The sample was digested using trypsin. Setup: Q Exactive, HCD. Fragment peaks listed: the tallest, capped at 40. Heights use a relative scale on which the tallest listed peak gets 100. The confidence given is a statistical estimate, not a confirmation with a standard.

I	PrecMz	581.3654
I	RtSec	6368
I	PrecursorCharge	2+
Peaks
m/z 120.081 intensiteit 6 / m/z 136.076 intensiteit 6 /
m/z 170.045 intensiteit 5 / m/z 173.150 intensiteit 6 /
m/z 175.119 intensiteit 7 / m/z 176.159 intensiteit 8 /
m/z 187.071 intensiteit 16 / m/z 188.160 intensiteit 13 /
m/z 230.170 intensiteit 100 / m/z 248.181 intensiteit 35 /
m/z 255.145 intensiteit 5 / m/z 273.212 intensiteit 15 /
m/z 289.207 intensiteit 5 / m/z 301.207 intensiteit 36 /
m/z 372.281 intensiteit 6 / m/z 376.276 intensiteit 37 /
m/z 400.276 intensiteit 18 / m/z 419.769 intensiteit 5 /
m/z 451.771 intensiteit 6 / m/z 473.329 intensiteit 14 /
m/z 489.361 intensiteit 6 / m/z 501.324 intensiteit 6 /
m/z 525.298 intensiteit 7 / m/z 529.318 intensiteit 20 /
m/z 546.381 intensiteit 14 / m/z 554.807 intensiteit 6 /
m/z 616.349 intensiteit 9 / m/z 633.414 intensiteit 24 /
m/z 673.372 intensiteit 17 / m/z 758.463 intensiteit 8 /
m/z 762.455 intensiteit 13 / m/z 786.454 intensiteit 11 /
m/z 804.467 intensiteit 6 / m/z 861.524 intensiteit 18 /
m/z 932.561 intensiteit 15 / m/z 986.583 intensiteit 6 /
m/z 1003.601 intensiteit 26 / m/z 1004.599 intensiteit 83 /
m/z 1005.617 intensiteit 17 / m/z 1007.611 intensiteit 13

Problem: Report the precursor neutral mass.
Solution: It is 1160.716 Da, since (m/z − 1.00728) × 2 gives that value.

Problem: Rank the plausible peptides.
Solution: {"[TMT6plex]-AVESGLK[TMT6plex]": "99%"}

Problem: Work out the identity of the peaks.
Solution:
230.170	tag ion
273.212	a1
301.207	b1
372.281	a2
376.276	y1
400.276	b2
489.361	y2
501.324	a3
529.318	b3
546.381	y3
616.349	b4
633.414	y4
673.372	b5
758.463	a6
762.455	y5
786.454	b6
861.524	y6

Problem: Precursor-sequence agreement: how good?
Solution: With a calculated m/z of 581.3658, the error comes to -0.7 ppm.